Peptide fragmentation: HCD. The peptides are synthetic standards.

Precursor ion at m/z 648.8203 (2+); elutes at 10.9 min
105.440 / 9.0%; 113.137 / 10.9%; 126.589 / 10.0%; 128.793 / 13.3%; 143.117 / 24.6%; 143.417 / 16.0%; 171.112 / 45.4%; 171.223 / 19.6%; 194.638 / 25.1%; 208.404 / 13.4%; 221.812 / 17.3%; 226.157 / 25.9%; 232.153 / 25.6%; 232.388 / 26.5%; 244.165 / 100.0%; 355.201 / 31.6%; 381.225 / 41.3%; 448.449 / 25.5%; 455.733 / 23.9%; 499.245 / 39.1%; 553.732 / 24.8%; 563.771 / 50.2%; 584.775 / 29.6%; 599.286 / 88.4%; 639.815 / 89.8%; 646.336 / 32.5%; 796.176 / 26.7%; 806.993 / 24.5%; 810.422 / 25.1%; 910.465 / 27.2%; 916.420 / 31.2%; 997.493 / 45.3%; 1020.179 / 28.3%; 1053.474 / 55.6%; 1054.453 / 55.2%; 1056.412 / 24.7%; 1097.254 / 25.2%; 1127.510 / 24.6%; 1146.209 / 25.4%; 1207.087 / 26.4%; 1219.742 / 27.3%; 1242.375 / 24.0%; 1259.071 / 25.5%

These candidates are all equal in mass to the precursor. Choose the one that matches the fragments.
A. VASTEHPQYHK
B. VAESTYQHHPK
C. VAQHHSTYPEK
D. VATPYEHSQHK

Answer: B (VAESTYQHHPK). b and y ions with a match: 3 for A, 12 for B, 3 for C and 3 for D.

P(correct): 0.99
Fragment annotation: y2 at 244.165, y3 at 381.225, y5 at 646.336, y7 at 910.465, y7(2+) at 455.733, y8 at 997.493, y8(2+) at 499.245, y9(2+) at 563.771, y10(2+) at 599.286, b2 at 171.112, b8 at 916.420, b9 at 1053.474, y2-18 at 226.157, a2 at 143.117, p-18(2+) at 639.815